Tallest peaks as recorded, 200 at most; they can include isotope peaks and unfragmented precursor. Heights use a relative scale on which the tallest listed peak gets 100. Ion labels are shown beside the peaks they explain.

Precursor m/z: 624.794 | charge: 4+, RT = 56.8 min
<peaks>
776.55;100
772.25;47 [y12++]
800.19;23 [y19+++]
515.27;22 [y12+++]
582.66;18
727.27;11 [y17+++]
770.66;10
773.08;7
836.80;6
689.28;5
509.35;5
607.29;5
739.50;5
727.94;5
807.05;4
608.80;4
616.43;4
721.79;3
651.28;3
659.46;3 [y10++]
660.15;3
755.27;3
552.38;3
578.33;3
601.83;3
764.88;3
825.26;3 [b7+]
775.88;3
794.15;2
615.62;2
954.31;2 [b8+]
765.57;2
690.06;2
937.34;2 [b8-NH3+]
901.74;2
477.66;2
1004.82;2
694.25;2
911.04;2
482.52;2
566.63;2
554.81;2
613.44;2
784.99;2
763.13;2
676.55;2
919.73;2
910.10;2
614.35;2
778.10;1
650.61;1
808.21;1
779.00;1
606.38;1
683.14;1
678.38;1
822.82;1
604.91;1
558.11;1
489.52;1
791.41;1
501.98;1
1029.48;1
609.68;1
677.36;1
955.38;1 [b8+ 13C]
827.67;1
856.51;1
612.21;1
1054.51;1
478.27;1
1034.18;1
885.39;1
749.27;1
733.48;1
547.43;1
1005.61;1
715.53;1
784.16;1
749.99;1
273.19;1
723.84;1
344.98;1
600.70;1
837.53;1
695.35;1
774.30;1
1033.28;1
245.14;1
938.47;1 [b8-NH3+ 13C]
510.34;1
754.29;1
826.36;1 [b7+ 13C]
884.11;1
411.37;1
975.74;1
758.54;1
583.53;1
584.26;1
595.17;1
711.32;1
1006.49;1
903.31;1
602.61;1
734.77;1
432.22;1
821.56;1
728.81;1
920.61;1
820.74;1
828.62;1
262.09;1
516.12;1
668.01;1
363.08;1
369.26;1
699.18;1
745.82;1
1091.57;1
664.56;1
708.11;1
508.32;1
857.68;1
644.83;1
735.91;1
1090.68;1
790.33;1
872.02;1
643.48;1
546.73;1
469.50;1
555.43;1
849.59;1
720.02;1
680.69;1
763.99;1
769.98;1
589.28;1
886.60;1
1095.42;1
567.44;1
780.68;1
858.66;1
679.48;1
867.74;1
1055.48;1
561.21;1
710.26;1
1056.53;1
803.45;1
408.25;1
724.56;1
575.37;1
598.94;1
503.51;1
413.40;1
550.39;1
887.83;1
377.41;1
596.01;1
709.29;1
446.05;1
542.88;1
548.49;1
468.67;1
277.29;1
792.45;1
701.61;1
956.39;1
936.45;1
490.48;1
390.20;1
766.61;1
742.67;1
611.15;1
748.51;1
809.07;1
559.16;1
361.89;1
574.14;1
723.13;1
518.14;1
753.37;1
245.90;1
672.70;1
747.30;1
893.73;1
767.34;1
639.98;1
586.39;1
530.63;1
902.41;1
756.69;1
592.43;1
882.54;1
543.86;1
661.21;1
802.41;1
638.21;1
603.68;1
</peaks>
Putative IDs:
1) VAFNDM[Oxidation]MEPQWERIEDVKDK - 0.60
2) VAFNDMM[Oxidation]EPQWERIEDVKDK - 0.35
Observed mass: 2495.147 Da

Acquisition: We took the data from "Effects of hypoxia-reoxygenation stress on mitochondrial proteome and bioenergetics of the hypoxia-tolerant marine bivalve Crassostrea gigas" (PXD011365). This sample is of Magallana gigas origin. Sample conditions: material: gill mitochondria. Enzyme: trypsin. Fragmentation mode: CID. Fragment masses are of low resolution, good to about 0.5 m/z.